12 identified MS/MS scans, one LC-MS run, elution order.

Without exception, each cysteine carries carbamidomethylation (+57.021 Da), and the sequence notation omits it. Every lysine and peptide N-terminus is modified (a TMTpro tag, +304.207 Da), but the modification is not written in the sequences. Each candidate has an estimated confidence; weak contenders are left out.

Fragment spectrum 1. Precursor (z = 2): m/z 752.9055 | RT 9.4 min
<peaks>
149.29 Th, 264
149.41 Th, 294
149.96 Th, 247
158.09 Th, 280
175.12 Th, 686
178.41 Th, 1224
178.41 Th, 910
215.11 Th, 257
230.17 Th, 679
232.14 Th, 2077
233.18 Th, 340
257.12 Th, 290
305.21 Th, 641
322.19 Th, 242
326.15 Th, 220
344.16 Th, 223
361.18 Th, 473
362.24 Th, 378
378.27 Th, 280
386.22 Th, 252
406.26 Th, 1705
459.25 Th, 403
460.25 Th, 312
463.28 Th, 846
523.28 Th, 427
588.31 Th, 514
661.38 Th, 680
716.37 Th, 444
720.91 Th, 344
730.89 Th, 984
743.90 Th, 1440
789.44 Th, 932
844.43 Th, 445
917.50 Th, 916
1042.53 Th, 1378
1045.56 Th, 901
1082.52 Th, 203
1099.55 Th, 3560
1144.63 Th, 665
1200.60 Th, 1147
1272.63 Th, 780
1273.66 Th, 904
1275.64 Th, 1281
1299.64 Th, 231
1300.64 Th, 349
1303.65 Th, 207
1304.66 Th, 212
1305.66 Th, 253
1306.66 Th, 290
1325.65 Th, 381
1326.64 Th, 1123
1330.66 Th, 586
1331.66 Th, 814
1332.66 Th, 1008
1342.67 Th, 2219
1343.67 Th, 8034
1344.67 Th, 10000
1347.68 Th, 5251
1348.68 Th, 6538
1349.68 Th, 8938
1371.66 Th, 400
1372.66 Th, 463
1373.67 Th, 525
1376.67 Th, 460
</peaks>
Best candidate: TGPTQQQVEGR
Confidence: 0.99
Protein: MAPK regulated corepressor interacting protein 2 (MCRIP2, Q9BUT9)
Residues: 17-27
Taxon: Homo sapiens
Labelled peaks:
175.12 y1
232.14 y2
361.18 y3
460.25 y4
588.31 y5
716.37 y6
844.43 y7
1042.53 y9
1099.55 y10
406.26 b1
463.28 b2
661.38 b4
789.44 b5
917.50 b6
1045.56 b7
1144.63 b8
1273.66 b9
158.09 y1-NH3
215.11 y2-NH3
344.16 y3-NH3
1082.52 y10-NH3
378.27 a1
743.90 precursor-H2O^2
305.21 intact tag

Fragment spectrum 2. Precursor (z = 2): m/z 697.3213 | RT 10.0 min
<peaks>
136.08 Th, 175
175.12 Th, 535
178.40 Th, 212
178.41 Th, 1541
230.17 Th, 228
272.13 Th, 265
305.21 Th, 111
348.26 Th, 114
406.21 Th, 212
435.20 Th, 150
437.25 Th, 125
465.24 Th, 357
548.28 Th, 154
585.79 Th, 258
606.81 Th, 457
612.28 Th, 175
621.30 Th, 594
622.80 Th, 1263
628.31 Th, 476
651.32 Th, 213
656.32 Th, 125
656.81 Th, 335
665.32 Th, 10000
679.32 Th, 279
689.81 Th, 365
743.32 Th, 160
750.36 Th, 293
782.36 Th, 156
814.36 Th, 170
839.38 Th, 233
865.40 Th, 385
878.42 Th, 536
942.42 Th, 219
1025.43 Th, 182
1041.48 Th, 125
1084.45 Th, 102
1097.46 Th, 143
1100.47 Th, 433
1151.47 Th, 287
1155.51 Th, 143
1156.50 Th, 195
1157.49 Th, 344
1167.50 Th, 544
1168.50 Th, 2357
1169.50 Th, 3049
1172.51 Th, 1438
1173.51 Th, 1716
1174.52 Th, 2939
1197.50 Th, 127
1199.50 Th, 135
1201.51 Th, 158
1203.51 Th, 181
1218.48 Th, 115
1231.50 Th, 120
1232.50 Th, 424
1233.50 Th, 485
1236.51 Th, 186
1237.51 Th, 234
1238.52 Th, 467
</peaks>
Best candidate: CM(ox)MAQYNR
Confidence: 0.90
Protein: Stress-induced-phosphoprotein 1 (STIP1, P31948)
Residues: 471-478
Taxon: Homo sapiens
Labelled peaks:
175.12 y1
651.32 y5
782.36 y6
465.24 b1
612.28 b2
743.32 b3
814.36 b4
942.42 b5
272.13 y2-NH3
435.20 y3-NH3
865.40 y7-CH4SO
548.28 b2-CH4SO
679.32 b3-CH4SO
750.36 b4-CH4SO
878.42 b5-CH4SO
1041.48 b6-CH4SO
1201.51 b7-H2O
437.25 a1
665.32 precursor-CH4SO^2
136.08 Imm-Y
305.21 intact tag

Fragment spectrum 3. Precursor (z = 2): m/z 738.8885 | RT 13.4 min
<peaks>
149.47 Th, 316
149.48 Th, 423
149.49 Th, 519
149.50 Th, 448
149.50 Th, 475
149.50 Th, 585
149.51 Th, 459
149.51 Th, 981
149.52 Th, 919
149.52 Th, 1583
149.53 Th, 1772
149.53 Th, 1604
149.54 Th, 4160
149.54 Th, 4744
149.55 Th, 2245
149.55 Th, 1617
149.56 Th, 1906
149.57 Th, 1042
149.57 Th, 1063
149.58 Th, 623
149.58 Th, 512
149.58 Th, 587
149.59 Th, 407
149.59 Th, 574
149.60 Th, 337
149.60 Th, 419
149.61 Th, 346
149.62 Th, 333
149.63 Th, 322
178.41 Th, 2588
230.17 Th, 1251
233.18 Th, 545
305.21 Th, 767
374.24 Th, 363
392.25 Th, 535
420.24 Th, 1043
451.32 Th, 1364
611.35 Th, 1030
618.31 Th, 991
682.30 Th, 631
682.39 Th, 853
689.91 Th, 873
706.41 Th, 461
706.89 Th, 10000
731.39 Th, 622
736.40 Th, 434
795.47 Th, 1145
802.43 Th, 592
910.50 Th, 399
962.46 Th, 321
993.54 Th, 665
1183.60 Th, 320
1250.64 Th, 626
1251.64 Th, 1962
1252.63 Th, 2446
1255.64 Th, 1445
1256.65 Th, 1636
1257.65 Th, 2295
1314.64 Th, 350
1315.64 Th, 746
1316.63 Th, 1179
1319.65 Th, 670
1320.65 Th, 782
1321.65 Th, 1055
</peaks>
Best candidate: DM(ox)DLACK
Confidence: 0.90
Protein: Cytochrome c oxidase assembly factor 7 (COA7, Q96BR5)
Residues: 167-173
Taxon: Homo sapiens
Labelled peaks:
451.32 y1
611.35 y2
682.39 y3
795.47 y4
910.50 y5
420.24 b1
682.30 b3
993.54 y6-CH4SO
618.31 b3-CH4SO
731.39 b4-CH4SO
802.43 b5-CH4SO
962.46 b6-CH4SO
392.25 a1
706.89 precursor-CH4SO^2
305.21 intact tag

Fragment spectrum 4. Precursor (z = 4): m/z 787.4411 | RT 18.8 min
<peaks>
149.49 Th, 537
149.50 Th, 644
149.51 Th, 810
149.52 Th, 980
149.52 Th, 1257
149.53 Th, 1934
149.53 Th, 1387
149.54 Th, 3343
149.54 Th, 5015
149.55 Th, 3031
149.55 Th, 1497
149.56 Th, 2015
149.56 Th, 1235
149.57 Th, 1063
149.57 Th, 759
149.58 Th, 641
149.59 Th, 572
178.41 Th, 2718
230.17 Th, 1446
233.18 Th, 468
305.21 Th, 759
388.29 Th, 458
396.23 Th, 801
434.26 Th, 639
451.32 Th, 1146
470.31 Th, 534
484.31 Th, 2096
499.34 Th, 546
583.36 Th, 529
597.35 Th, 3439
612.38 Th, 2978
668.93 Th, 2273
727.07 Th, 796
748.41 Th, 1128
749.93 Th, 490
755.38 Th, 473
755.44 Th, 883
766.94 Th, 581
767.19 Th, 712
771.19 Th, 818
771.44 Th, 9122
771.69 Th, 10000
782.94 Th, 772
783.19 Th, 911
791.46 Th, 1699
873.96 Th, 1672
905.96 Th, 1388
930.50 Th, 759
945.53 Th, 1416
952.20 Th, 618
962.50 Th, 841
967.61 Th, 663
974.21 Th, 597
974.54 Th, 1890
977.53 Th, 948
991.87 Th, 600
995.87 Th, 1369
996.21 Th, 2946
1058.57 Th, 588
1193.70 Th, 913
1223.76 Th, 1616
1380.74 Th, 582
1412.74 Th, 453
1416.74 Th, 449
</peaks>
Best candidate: ETKPEPM(ox)EEDLPENKK
Confidence: 0.90
Protein: Stress-induced-phosphoprotein 1 (STIP1, P31948)
Residues: 208-223
Taxon: Homo sapiens
Labelled peaks:
451.32 y1
499.34 y3^2
1223.76 y5
612.38 y5^2
668.93 y6^2
977.53 y11^2
434.26 b1
967.61 b3
484.31 b3^2
1193.70 b5
597.35 b5^2
905.96 b10^2
962.50 b11^2
945.53 y11-CH4SO^2
771.44 precursor-CH4SO^4
782.94 precursor-H2O^4
783.19 precursor-NH3^4
305.21 intact tag
771.69 precursor-CH4SO^4 isotope

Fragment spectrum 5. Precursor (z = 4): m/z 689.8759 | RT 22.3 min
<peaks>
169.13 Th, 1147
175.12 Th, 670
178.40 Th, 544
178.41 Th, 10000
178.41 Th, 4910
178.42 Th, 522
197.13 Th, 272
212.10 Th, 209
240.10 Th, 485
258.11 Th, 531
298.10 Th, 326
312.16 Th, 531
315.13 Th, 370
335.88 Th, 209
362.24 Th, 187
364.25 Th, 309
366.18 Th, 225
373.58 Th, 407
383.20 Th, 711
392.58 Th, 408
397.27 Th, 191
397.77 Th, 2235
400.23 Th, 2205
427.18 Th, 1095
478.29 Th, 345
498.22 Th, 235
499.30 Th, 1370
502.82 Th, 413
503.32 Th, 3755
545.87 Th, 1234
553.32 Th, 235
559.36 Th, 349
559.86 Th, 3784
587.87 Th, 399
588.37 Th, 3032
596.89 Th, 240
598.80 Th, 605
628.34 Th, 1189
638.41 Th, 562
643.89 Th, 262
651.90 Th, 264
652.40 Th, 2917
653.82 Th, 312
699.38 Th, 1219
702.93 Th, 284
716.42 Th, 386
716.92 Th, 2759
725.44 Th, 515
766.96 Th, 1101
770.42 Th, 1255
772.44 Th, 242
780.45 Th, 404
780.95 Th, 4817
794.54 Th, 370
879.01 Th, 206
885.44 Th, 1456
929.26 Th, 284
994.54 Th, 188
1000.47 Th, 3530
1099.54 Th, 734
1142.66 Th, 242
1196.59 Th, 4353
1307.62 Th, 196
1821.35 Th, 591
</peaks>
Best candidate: GKPNIGQEQPVDDAAEVPQR
Confidence: 0.99
Protein: Protein OS-9 (OS9, Q13438)
Residues: 379-398
Taxon: Homo sapiens
Labelled peaks:
175.12 y1
400.23 y3
499.30 y4
628.34 y5
699.38 y6
770.42 y7
885.44 y8
1000.47 y9
1099.54 y10
1196.59 y11
598.80 y11^2
362.24 b1
794.54 b2
397.77 b2^2
503.32 b4^2
559.86 b5^2
588.37 b6^2
652.40 b7^2
716.92 b8^2
780.95 b9^2
879.01 b11^2
383.20 y3-NH3
1307.62 y12-NH3
653.82 y12-H2O^2
643.89 b7-NH3^2
772.44 b9-NH3^2
169.13 int PV-CO
197.13 int PV
212.10 int PN
240.10 int QE-H2O
258.11 int QE
312.16 int PVD
315.13 int GQE
427.18 int PVDD
498.22 int PVDDA

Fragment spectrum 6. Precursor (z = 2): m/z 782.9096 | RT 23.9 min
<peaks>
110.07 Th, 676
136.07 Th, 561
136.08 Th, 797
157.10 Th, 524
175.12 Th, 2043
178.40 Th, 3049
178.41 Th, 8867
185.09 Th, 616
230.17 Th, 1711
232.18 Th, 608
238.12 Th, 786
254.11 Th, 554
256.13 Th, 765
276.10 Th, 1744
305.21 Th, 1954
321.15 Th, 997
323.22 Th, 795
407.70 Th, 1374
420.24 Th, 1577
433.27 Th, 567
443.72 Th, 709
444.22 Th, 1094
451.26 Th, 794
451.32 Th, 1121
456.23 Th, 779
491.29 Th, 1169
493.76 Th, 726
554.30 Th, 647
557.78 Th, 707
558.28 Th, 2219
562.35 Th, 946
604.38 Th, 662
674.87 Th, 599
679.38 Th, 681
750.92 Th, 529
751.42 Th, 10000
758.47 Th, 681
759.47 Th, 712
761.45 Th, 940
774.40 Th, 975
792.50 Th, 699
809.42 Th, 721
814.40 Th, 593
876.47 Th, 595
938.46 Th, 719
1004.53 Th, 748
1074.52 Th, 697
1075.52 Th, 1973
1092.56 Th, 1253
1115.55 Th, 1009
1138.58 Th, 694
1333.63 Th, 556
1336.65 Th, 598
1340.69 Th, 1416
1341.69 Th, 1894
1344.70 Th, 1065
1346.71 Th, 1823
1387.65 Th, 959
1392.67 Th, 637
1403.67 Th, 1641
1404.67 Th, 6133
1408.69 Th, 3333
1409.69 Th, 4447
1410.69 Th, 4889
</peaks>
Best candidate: WHEEVEIYR
Confidence: 0.90
Protein: Apolipoprotein A-I (APOA1, P15497)
Residues: 131-139
Taxon: Bos taurus
Labelled peaks:
175.12 y1
451.26 y3
679.38 y5
1074.52 y8
491.29 b1
443.72 b4^2
557.78 b6^2
321.15 y2-NH3
110.07 Imm-H
136.08 Imm-Y
305.21 intact tag

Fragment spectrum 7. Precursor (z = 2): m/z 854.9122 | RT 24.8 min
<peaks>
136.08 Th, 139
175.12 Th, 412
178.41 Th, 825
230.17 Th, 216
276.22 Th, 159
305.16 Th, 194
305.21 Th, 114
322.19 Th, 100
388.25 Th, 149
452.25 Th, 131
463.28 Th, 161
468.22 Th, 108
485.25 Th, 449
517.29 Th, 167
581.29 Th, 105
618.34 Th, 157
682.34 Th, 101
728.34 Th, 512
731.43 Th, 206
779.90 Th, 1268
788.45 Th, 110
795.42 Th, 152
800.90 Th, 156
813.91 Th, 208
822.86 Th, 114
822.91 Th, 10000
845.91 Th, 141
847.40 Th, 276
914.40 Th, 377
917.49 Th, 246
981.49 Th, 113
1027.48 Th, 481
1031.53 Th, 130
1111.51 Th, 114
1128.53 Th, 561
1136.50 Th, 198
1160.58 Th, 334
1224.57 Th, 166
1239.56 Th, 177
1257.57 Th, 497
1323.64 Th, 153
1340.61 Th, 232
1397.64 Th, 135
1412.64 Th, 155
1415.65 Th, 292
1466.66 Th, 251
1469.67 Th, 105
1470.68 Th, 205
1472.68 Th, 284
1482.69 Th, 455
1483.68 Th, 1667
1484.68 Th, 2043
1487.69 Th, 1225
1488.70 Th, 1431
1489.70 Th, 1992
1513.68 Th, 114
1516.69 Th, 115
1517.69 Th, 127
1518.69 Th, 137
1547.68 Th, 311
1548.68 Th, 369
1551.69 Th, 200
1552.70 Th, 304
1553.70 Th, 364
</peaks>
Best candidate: M(ox)ETLGENEYFR
Confidence: 0.99
Protein: E3 ubiquitin-protein ligase CBL (CBL, P22681)
Residues: 106-116
Taxon: Homo sapiens
Labelled peaks:
175.12 y1
322.19 y2
485.25 y3
728.34 y5
914.40 y7
1027.48 y8
1128.53 y9
1257.57 y10
452.25 b1
581.29 b2
682.34 b3
795.42 b4
981.49 b6
1224.57 b8
305.16 y2-NH3
468.22 y3-NH3
1111.51 y9-NH3
1239.56 y10-H2O
517.29 b2-CH4SO
618.34 b3-CH4SO
731.43 b4-CH4SO
788.45 b5-CH4SO
917.49 b6-CH4SO
1031.53 b7-CH4SO
1160.58 b8-CH4SO
1323.64 b9-CH4SO
1516.69 b10-H2O
1517.69 b10-NH3
822.91 precursor-CH4SO^2
845.91 precursor-H2O^2
136.08 Imm-Y
305.21 intact tag
1518.69 b10-NH3 isotope

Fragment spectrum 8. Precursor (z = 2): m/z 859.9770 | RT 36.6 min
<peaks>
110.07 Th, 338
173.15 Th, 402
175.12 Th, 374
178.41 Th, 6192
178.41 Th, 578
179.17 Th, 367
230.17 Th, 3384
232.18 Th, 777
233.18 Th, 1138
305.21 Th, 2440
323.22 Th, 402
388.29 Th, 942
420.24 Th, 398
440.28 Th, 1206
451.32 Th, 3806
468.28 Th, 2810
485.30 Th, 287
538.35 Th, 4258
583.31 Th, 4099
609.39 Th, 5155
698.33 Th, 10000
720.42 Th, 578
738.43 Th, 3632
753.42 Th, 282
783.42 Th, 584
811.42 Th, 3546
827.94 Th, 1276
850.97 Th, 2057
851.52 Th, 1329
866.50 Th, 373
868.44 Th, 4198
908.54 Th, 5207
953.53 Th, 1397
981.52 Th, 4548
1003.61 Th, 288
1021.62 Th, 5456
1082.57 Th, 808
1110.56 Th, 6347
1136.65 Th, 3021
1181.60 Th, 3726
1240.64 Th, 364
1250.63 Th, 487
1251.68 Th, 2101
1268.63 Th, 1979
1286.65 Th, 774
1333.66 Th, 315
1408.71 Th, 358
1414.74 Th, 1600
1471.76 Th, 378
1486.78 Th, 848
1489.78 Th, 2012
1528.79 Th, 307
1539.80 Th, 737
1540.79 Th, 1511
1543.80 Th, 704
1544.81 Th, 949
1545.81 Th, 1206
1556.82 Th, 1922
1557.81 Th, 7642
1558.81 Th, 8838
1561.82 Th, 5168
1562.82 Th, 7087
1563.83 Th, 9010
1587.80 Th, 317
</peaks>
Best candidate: YDDLGLEASK
Confidence: 0.99
Protein: LIM domain-containing protein 1 (LIMD1, Q9UGP4)
Residues: 4-13
Taxon: Homo sapiens
Labelled peaks:
451.32 y1
538.35 y2
609.39 y3
738.43 y4
851.52 y5
908.54 y6
1021.62 y7
1136.65 y8
1251.68 y9
468.28 b1
583.31 b2
698.33 b3
811.42 b4
868.44 b5
981.52 b6
1110.56 b7
1181.60 b8
1268.63 b9
720.42 y4-H2O
1003.61 y7-H2O
1250.63 b9-H2O
440.28 a1
783.42 a4
953.53 a6
1082.57 a7
1240.64 a9
850.97 precursor-H2O^2
305.21 intact tag

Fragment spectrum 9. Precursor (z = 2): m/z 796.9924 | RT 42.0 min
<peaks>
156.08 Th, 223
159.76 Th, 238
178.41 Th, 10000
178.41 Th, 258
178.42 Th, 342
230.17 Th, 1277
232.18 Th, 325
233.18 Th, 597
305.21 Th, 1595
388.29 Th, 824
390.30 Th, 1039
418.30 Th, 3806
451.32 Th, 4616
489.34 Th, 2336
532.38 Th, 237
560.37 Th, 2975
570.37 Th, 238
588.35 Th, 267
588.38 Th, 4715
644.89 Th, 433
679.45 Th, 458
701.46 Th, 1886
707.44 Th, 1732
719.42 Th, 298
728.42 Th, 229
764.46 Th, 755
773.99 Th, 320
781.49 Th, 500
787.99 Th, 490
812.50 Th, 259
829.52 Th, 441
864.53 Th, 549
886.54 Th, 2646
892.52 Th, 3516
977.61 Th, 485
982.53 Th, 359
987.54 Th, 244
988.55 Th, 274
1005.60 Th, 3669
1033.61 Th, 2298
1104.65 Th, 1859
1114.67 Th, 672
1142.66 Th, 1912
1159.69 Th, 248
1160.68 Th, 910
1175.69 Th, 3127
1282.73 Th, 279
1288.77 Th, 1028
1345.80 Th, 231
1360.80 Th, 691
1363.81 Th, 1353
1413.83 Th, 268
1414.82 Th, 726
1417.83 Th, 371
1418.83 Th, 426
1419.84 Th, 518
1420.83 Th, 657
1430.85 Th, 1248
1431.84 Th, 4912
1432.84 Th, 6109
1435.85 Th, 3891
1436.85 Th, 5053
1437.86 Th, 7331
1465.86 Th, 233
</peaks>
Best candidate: LAAFGQLHK
Confidence: 0.99
Protein: Interleukin enhancer-binding factor 3 (ILF3, Q12906)
Residues: 324-332
Taxon: Homo sapiens
Labelled peaks:
451.32 y1
588.38 y2
701.46 y3
829.52 y4
886.54 y5
1033.61 y6
1104.65 y7
1175.69 y8
588.35 y8^2
418.30 b1
489.34 b2
560.37 b3
707.44 b4
764.46 b5
892.52 b6
1005.60 b7
1142.66 b8
570.37 y2-H2O
812.50 y4-NH3
390.30 a1
532.38 a3
679.45 a4
864.53 a6
977.61 a7
1114.67 a8
787.99 precursor-H2O^2
305.21 intact tag

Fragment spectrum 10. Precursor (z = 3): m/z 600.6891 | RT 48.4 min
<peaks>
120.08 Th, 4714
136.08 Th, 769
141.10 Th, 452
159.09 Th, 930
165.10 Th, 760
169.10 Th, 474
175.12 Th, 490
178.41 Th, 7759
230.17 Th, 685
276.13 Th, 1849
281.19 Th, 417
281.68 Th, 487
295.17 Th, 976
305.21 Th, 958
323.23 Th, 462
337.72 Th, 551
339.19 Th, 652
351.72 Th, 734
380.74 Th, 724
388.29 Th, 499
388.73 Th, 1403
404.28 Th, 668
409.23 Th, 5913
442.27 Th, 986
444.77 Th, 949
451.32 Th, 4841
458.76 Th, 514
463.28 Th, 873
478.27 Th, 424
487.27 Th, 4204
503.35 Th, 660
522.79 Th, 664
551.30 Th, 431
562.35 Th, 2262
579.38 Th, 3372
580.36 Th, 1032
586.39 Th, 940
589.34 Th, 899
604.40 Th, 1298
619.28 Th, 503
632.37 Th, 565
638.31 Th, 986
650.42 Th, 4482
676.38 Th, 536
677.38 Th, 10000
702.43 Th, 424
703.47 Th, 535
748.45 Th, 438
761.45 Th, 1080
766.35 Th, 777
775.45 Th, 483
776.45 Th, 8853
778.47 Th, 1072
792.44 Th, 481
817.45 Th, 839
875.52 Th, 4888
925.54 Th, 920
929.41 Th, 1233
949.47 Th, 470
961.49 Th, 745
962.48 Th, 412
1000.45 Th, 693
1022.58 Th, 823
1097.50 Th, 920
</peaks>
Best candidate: SAVDVVFQAQK
Confidence: 0.99
Protein: Elongator complex protein 6 (ELP6, Q0PNE2)
Residues: 89-99
Taxon: Homo sapiens
Labelled peaks:
451.32 y1
579.38 y2
650.42 y3
778.47 y4
925.54 y5
463.28 b2
562.35 b3
677.38 b4
776.45 b5
875.52 b6
1022.58 b7
281.68 y2-NH3^2
761.45 y4-NH3
748.45 a5
276.13 int FQ
120.08 Imm-F
305.21 intact tag

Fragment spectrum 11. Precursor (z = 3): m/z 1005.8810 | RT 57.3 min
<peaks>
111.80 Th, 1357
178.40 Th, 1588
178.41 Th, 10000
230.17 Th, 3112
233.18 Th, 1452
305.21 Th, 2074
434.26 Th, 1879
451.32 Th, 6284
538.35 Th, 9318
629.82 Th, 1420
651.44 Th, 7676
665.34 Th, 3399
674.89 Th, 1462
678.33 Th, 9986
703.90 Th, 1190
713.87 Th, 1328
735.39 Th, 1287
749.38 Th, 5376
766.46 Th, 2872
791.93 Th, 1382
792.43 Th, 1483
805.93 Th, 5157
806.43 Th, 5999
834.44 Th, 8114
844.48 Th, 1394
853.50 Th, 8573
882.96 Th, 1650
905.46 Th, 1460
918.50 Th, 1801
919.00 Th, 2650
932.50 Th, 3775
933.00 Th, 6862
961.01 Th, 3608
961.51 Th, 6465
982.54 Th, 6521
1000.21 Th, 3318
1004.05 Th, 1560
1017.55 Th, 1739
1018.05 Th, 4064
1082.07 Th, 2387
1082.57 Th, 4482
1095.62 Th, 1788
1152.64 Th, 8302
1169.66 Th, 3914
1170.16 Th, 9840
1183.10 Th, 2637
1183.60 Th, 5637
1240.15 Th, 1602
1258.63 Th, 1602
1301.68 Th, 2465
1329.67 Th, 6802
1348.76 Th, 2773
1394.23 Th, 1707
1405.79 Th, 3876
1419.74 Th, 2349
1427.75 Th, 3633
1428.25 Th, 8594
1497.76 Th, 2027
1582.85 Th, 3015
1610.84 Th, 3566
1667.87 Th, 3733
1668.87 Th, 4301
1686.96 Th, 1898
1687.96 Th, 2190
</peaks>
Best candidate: EEDARPNAAAPALGPVGLESDLSK
Confidence: 0.99
Protein: Rho GTPase-activating protein 27 (ARHGAP27, Q6ZUM4)
Residues: 643-666
Taxon: Homo sapiens
Labelled peaks:
451.32 y1
538.35 y2
651.44 y3
766.46 y4
853.50 y5
982.54 y6
1095.62 y7
1152.64 y8
1348.76 y10
674.89 y10^2
1405.79 y11
1686.96 y14
1169.66 y21^2
434.26 b1
678.33 b3
905.46 b5
1258.63 b9
629.82 b9^2
1329.67 b10
665.34 b10^2
713.87 b11^2
1497.76 b12
749.38 b12^2
1610.84 b13
805.93 b13^2
1667.87 b14
834.44 b14^2
882.96 b15^2
932.50 b16^2
961.01 b17^2
1017.55 b18^2
1082.07 b19^2
1183.10 b21^2
1301.68 a10
1582.85 a13
1000.21 precursor-NH3^3
305.21 intact tag
806.43 b13^2 isotope
933.00 b16^2 isotope
961.51 b17^2 isotope
1018.05 b18^2 isotope
1082.57 b19^2 isotope
1170.16 y21^2 isotope
1183.60 b21^2 isotope
1668.87 b14 isotope
1687.96 y14 isotope

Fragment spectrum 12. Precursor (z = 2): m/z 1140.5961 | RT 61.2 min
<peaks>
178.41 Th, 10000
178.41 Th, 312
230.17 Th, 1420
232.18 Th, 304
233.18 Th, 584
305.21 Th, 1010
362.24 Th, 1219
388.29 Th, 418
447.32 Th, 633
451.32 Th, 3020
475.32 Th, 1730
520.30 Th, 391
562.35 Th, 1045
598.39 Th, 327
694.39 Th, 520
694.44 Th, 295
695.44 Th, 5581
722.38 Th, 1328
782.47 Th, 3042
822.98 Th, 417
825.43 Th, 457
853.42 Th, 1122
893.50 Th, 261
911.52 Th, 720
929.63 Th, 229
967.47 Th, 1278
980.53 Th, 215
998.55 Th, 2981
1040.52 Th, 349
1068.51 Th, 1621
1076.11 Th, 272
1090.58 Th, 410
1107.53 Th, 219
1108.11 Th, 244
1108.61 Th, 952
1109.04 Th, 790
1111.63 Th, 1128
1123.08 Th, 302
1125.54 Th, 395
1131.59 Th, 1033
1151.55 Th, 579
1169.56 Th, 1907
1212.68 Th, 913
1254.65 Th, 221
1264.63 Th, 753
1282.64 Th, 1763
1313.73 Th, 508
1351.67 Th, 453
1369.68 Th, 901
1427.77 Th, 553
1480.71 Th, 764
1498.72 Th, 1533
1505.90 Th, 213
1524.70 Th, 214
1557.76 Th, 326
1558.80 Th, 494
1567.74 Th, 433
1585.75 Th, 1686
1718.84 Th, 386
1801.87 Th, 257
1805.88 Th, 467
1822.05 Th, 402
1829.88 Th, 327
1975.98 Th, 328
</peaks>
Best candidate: GISCMNTTLSESPFK
Confidence: 0.99
Protein: Inorganic pyrophosphatase (PPA1, Q15181)
Residues: 239-253
Taxon: Homo sapiens
Labelled peaks:
451.32 y1
598.39 y2
695.44 y3
782.47 y4
911.52 y5
998.55 y6
1111.63 y7
1212.68 y8
1313.73 y9
1427.77 y10
1558.80 y11
1718.84 y12
1805.88 y13
362.24 b1
475.32 b2
562.35 b3
722.38 b4
853.42 b5
967.47 b6
1068.51 b7
1169.56 b8
1282.64 b9
1369.68 b10
1498.72 b11
1585.75 b12
1829.88 b14
893.50 y5-H2O
980.53 y6-H2O
1151.55 b8-H2O
1264.63 b9-H2O
1351.67 b10-H2O
1480.71 b11-H2O
1567.74 b12-H2O
447.32 a2
694.39 a4
825.43 a5
1040.52 a7
1254.65 a9
1557.76 a12
1801.87 a14
1131.59 precursor-H2O^2
305.21 intact tag

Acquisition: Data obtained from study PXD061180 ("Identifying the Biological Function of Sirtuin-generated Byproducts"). The sample under study is from Homo sapiens. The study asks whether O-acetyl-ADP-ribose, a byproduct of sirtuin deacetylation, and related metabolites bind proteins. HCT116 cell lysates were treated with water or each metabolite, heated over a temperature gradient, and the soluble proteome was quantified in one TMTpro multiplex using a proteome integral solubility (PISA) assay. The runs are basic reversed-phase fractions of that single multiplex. Conditions of this sample: strain: HCT116; material: cell lysate; extract: soluble fraction after 48-58 °C heat gradient; multiplexed treatments: water control, O-acetyl-ADP-ribose, ADP-ribose, nicotinamide, NAD, AMP (1 mM each). The enzyme used for digestion was trypsin. Spectra were acquired by HCD fragmentation; the instrument was Orbitrap Fusion Lumos.